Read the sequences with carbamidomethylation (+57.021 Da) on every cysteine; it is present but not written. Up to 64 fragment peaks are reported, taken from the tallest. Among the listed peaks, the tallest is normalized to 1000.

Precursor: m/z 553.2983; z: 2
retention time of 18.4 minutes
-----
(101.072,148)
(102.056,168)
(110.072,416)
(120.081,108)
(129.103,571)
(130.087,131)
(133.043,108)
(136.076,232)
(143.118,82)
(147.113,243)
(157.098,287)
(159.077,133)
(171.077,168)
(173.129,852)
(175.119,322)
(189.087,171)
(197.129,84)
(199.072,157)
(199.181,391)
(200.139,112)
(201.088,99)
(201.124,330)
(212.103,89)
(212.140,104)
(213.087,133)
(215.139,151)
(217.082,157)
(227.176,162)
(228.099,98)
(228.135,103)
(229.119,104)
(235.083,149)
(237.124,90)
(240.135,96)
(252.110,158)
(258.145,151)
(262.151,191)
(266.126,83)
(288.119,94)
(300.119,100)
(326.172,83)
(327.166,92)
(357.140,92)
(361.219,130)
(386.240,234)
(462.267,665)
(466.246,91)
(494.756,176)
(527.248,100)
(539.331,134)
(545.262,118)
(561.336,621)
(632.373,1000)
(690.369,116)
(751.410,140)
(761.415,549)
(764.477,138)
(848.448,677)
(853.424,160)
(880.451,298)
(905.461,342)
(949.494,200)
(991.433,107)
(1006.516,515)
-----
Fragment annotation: y6 632.37, int VT-CO 173.13, y8 848.45, y4 462.27, y5 561.34, a2 129.10, y7 761.42, y10 1006.52, int VT 201.12, y1 175.12, b2 157.10, y9 949.49, y2 262.15, y10-H2O++ 494.76, int TS 189.09, immonium E 102.06, int TS-H2O 171.08, int SE-H2O 199.07, int SE 217.08, b3 258.15, int GT 159.08, y3 361.22, b6 545.26, b6-H2O 527.25, int EA 201.09, b3-H2O 240.14, int SEA 288.12, b4-H2O 327.17, y9-H2O++ 466.25
Assignment: VGTSEAVTVSR
Chance of being right: 99%
Theoretical neutral mass: 1104.5775 Da
Share of listed intensity explained: 62%
Backbone bonds with an ion: 10 of 10
Source protein: Titin-like isoform X3 (LOC116288075, A0A6P8HDK5)
Position in protein: 1337-1347

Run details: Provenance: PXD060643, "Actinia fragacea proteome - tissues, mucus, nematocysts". Species: Actinia fragacea. Recorded for this sample: extract: SDT buffer protein extract, trypsin digest. Digestion protease: trypsin. Acquisition: HCD on Q Exactive HF.